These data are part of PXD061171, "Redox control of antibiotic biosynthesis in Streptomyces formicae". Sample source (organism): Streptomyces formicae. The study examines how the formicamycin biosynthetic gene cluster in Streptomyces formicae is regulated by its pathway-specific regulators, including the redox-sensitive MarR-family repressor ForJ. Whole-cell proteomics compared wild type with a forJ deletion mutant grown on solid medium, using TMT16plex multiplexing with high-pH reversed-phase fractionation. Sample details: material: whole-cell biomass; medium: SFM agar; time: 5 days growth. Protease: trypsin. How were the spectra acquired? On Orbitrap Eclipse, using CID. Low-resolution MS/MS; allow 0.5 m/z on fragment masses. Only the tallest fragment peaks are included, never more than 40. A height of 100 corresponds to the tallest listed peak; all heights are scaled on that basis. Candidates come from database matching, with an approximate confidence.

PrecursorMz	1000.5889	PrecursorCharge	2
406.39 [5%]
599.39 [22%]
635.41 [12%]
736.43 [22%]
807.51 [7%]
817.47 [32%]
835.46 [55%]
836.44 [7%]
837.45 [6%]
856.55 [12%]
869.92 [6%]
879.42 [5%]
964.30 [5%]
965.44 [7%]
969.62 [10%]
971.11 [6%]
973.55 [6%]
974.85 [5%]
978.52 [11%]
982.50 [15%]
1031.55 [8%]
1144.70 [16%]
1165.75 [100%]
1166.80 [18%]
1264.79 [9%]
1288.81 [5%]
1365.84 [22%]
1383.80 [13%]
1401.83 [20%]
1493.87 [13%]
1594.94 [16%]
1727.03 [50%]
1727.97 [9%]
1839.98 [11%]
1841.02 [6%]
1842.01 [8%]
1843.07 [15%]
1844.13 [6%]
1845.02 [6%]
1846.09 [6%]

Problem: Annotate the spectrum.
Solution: 599.39 = y5, 856.55 = y8, 969.62 = y9, 1165.75 = y11, 1264.79 = y12, 1365.84 = y13, 1493.87 = y15, 1594.94 = y16, 406.39 = b1, 635.41 = b4, 736.43 = b5, 835.46 = b6, 1031.55 = b8, 1144.70 = b9, 1288.81 = b11, 1401.83 = b12, 1727.03 = b15, 817.47 = b6-H2O, 1383.80 = b12-H2O, 807.51 = a6, 836.44 = b6 isotope, 1166.80 = y11 isotope, 1727.97 = b15 isotope

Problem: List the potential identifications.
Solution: {"[+304.2071]-TTGATVPVLGSIPIDVR": 0.99}